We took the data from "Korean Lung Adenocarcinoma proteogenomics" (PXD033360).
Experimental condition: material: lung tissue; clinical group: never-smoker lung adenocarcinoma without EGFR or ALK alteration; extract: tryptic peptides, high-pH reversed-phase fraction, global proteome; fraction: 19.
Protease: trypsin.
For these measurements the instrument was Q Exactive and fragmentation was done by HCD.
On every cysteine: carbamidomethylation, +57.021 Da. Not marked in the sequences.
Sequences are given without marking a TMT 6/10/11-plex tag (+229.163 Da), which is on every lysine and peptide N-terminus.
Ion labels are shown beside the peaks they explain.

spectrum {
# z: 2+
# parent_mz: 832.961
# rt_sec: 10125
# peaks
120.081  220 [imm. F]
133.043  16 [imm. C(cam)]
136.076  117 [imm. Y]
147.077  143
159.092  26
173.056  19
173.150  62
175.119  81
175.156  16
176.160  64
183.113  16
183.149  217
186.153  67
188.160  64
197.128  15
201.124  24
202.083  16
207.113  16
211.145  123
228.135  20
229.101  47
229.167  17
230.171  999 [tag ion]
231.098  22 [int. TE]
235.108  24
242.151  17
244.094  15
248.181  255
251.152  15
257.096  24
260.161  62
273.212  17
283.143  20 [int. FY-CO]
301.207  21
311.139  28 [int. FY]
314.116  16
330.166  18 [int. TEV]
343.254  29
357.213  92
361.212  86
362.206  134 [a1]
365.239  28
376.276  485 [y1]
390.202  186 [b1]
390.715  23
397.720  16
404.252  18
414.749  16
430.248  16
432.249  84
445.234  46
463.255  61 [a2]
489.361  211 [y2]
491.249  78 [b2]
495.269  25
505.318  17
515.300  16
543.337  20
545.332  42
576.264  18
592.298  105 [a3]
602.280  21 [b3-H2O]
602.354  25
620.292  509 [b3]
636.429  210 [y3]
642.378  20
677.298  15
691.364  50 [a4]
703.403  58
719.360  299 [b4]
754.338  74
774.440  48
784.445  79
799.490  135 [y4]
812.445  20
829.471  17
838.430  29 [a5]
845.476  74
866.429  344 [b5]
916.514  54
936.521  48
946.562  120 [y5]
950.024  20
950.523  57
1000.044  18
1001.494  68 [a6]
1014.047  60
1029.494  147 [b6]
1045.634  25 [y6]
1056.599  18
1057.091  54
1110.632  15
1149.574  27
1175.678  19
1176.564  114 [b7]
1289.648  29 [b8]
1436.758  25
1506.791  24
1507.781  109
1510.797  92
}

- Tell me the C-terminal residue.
  Lysine (K).

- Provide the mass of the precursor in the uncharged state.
  M = (m/z − 1.00728) × 2 = 1663.907 Da.

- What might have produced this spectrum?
  CTEVFYFLK - very strong, 99%

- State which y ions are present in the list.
  y1, y2, y3, y4, y5 and y6.

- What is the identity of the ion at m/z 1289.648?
  m/z 1289.648 is identified as b8, representing the first 8 residues (CTEVFYFL), charge 1+.